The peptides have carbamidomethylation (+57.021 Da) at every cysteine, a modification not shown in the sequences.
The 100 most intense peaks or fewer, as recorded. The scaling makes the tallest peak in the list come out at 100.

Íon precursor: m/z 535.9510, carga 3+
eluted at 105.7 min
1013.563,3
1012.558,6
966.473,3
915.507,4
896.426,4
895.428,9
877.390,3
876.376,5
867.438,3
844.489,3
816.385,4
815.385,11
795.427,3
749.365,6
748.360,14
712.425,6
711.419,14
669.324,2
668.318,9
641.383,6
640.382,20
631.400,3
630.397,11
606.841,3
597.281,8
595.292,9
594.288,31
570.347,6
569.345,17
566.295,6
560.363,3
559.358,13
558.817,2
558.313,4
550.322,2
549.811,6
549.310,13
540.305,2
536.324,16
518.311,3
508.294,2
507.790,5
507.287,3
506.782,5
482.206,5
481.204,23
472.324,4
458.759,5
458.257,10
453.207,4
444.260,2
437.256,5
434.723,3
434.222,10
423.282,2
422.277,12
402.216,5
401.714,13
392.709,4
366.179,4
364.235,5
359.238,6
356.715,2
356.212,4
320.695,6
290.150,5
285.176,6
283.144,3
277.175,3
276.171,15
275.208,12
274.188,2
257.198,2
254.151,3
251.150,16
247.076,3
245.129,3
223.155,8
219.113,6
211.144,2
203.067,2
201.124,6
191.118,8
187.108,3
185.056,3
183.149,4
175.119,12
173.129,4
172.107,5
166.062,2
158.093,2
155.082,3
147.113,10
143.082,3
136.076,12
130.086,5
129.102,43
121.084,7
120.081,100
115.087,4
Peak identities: 147.113 y(1) +K | 275.208 y(2) +K | 422.277 y(3) +F | 569.345 y(4) +F | 285.176 y(4)++ | 640.382 y(5) +A | 320.695 y(5)++ | 711.419 y(6) +A | 356.212 y(6)++ | 915.507 y(8) +GF | 458.257 y(8)++ | 1012.558 y(9) +P | 506.782 y(9)++ | 481.204 b(4) | 594.288 b(5) +L | 748.360 b(7) +PG | 895.428 b(8) +F | 966.473 b(9) +A | 129.102 y(1)-H2O | 130.086 y(1)-NH3 | 257.198 y(2)-H2O | 203.067 a(2) | 453.207 a(4) | 566.295 a(5) | 867.438 a(8) | 115.087 int. AA-CO | 143.082 int. AA | 155.082 int. PG | 183.149 int. LP-CO | 191.118 int. FA-CO | 211.144 int. LP | 219.113 int. FA | 223.155 int. IH-CO | 251.150 int. IH | 276.171 int. FK | 290.150 int. FAA | 364.235 int. IHL | 366.179 int. DIH | 120.081 F immonium | 121.084 F immonium M+1 | 277.175 int. FK M+1 | 356.715 y(6)++ M+1 | 423.282 y(3) M+1 | 458.759 y(8)++ M+1 | 482.206 b(4) M+1 | 507.287 y(9)++ M+1 | 570.347 y(4) M+1 | 595.292 b(5) M+1 | 641.383 y(5) M+1 | 712.425 y(6) M+1 | 749.365 b(7) M+1 | 896.426 b(8) M+1 | 1013.563 y(9) M+1
Candidate peptides: {"DDIHLPGFAAFFKK": "99%"}
Theoretical neutral mass: 1604.8351 Da | Explained intensity: 67% | Bond coverage: 10 of 13 | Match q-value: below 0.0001 | Protein: Ferritin (NEMVEDRAFT_v1g208427, A7S8I5) | Protein positions: 117-130 | Taxon: Nematostella vectensis | Residues whose order the peaks leave open: D1-H4

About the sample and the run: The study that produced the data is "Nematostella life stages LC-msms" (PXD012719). Biological source: Nematostella vectensis. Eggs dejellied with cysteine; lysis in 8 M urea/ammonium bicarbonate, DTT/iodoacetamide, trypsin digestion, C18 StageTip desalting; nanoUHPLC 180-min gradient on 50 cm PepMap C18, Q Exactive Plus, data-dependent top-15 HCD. Enzyme: trypsin. Ion dissociation was performed by HCD.